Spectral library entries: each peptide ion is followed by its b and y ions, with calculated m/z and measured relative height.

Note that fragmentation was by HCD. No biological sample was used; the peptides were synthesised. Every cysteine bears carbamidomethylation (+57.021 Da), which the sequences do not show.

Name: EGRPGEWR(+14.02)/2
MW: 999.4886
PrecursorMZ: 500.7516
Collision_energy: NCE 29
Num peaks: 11
189.135 25 y1
329.669 25 y5(2+)
343.172 31 b3
375.214 100 y2
407.720 2 y6(2+)
436.230 76 y7(2+)
497.247 5 b5
561.278 8 y4
626.289 92 b6
658.331 87 y5
812.369 16 b7

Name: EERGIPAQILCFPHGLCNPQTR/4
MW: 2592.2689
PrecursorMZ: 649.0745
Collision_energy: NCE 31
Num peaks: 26
175.119 17 y1
276.167 17 y2
341.680 39 b6(2+)
377.198 11 b7(2+)
441.227 39 b8(2+)
472.215 11 b4
497.769 17 b9(2+)
501.278 22 y4
541.762 50 y9(2+)
585.299 100 b5
590.288 89 y10(2+)
615.321 11 y5
663.822 33 y11(2+)
670.333 6 y17(3+)
743.838 83 y12(2+)
753.389 72 b7
775.352 17 y6
800.380 100 y13(2+)
856.922 67 y14(2+)
881.448 94 b8
888.436 6 y7
920.951 11 y15(2+)
945.457 50 y8
994.532 22 b9
1082.516 11 y9
1179.569 44 y10

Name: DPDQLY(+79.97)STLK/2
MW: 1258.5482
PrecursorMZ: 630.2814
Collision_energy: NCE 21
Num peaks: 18
147.113 18 y1
213.087 19 b2
260.197 6 y2
328.114 38 b3
361.245 2 y3
448.277 22 y4
456.173 57 b4
466.728 6 y7(2+)
524.242 40 y8(2+)
569.257 61 b5
572.768 64 y9(2+)
691.306 100 y5
804.390 84 y6
812.286 11 b6
932.449 25 y7
1000.366 5 b8
1047.476 29 y8
1113.450 9 b9

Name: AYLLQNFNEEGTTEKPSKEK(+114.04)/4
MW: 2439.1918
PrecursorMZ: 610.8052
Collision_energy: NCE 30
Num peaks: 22
235.108 95 b2
261.156 31 y1
303.166 9 y4(2+)
348.192 71 b3
390.198 5 y2
461.276 14 b4
480.261 7 y7(2+)
530.785 14 y8(2+)
581.309 27 y9(2+)
589.334 17 b5
609.820 100 y10(2+)
674.341 67 y11(2+)
702.378 76 y5
703.377 47 b6
738.862 61 y12(2+)
795.884 81 y13(2+)
830.473 11 y6
869.418 19 y14(2+)
869.918 22 b15(2+)
918.444 10 b16(2+)
926.440 32 y15(2+)
990.469 13 y16(2+)

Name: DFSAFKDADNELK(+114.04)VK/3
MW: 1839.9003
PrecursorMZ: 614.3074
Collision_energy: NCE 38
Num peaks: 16
147.113 57 y1
246.181 49 y2
263.103 56 b2
350.135 18 b3
488.319 100 y3
601.403 91 y4
637.341 31 y10(2+)
710.875 8 y11(2+)
730.446 19 y5
789.910 23 y13(2+)
844.489 23 y6
882.399 10 b8
959.516 13 y7
1030.553 23 y8
1145.580 58 y9
1273.675 14 y10

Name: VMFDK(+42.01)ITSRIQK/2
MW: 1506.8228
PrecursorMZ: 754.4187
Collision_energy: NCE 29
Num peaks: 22
147.113 32 y1
231.116 61 b2
275.171 25 y2
378.185 8 b3
388.255 9 y3
493.212 7 b4
508.317 23 y8(2+)
544.357 9 y4
560.795 13 b9(2+)
565.830 9 y9(2+)
631.389 26 y5
639.364 97 y10(2+)
663.317 20 b5
704.884 38 y11(2+)
732.436 100 y6
845.520 67 y7
1015.626 40 y8
1120.582 24 b9
1130.653 46 y9
1233.666 29 b10
1277.721 47 y10
1361.725 16 b11

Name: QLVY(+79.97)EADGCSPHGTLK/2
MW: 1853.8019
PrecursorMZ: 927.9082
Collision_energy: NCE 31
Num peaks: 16
147.113 11 y1
242.150 41 b2
260.197 8 y2
341.218 26 b3
418.266 38 y4
555.325 8 y5
652.378 74 y6
739.410 29 y7
807.337 27 y14(2+)
899.440 9 y8
956.462 100 y9
1071.489 73 y10
1142.526 62 y11
1271.568 37 y12
1514.598 39 y13
1613.667 12 y14

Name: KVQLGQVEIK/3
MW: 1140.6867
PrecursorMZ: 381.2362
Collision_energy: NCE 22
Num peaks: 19
147.113 43 y1
228.171 6 b2
235.160 6 b4(2+)
244.658 14 y4(2+)
260.197 39 y2
263.671 14 b5(2+)
308.687 6 y5(2+)
327.700 8 b6(2+)
356.229 96 b3
389.239 39 y3
393.740 8 y7(2+)
457.769 6 y8(2+)
469.313 33 b4
488.308 100 y4
526.335 33 b5
616.366 33 y5
654.393 39 b6
673.388 33 y6
882.504 4 b8

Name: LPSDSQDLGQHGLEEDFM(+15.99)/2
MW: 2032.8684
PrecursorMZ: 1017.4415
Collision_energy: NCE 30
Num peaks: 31
166.053 92 y1
211.144 35 b2
298.176 17 b3
313.122 100 y2
413.203 33 b4
428.149 20 y3
500.235 10 b5
557.191 13 y4
618.286 15 b12(2+)
628.294 13 b6
674.828 7 b13(2+)
686.234 9 y5
739.350 15 b14(2+)
743.321 48 b7
803.871 14 b15(2+)
861.384 64 b16(2+)
913.426 5 b9
934.919 8 b17(2+)
960.899 33 y17(2+)
993.398 30 y8
1041.485 11 b10
1178.478 39 y10
1235.565 19 b12
1291.562 16 y11
1348.649 14 b13
1406.589 11 y12
1477.692 9 b14
1606.734 4 b15
1621.680 5 y14
1721.761 7 b16
1823.739 5 y16